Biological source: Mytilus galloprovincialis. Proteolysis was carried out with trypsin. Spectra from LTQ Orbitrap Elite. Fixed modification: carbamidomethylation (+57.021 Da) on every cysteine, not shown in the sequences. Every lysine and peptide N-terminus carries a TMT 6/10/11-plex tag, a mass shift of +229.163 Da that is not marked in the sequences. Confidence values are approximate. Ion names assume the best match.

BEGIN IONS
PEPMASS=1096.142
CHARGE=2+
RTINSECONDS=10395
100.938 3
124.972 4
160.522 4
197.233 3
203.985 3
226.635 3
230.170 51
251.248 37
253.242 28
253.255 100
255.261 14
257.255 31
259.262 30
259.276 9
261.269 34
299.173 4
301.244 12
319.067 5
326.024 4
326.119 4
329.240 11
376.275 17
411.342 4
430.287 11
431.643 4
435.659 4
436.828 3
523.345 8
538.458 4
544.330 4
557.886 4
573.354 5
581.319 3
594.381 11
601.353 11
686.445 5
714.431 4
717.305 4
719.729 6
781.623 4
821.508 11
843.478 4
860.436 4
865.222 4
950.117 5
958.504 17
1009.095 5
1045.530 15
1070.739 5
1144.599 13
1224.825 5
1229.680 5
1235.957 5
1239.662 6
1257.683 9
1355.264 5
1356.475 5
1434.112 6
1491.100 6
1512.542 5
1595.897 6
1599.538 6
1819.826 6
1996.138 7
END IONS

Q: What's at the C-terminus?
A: Lysine, i.e. K.

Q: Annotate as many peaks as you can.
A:
ion	m/z
y1 +K	376.275
y2 +F	523.345
y3 +A	594.381
y6 +AGV	821.508
b1 +V	329.240
b2 +T	430.287
b4 +GG	544.330
b5 +G	601.353
b6 +L	714.431
b7 +E	843.478
b8 +D	958.504
b9 +S	1045.530
b10 +V	1144.599
b11 +L	1257.683
b11-H2O	1239.662
a1	301.244
a5	573.354
int(AGVA)	299.173
cleaved tag	230.170

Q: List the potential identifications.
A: VTGGGLEDSVLIAGVAFK (confidence 0.99)